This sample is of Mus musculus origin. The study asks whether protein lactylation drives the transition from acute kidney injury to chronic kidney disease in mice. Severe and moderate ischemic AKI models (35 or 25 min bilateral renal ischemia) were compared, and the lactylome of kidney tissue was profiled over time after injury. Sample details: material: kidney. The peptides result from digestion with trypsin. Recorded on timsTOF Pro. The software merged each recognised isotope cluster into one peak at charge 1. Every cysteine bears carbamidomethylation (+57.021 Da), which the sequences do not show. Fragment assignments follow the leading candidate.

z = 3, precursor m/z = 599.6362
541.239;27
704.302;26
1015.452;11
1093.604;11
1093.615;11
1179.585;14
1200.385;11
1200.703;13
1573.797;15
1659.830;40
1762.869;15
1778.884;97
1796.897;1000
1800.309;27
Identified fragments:
ion	m/z
y9	1093.60
y14	1659.83
b5	541.24
b6	704.30
b9	1015.45
precursor	1796.90
Candidate peptides:
1) HSSTQYPDVNHAK[hydroxyisobutyryl]VK, 0.35
Measured neutral mass: 1795.887 Da